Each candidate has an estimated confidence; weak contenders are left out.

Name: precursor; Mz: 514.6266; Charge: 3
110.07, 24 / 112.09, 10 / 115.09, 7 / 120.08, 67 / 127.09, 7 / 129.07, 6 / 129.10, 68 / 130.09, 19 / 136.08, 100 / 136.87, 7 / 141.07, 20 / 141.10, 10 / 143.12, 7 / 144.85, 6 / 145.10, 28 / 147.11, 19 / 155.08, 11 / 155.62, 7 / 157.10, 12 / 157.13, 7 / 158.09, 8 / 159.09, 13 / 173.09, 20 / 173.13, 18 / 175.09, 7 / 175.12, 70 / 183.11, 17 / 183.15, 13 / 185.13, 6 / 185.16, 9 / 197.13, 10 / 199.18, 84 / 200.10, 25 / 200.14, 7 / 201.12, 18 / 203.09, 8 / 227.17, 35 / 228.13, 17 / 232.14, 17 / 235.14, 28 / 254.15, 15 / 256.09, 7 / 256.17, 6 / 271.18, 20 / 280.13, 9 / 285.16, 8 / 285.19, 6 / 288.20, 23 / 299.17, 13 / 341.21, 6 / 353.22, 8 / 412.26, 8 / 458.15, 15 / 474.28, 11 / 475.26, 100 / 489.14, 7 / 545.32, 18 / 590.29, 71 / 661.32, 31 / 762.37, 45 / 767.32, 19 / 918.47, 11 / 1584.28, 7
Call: LLVGAAVGVTADSNVR
P(correct): 90%
Modifications: none | Formula: C66H116N20O22 | Error: +0.4 ppm | Species: Priestia megaterium | Neutral mass: 1540.858 Da | Stretches of unproven order: V3-V7, G8-V9, S13-V15
Matched peaks: 112.09 -> imm R-NH3; 158.09 -> y1-NH3; 175.12 -> y1; 199.18 -> a2; 200.10 -> int. GAA; 227.17 -> b2; 228.13 -> int. VGA; 256.17 -> int. VGV; 299.17 -> int. VGAA; 475.26 -> y4; 590.29 -> y5; 661.32 -> y6; 762.37 -> y7; 918.47 -> y9

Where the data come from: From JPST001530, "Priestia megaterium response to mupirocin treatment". Biological source: Priestia megaterium NBRC 15308 = ATCC 14581. Conditions of this sample: strain: NBRC 15308 (ATCC 14581). The digest was prepared with trypsin. MS used: Q Exactive.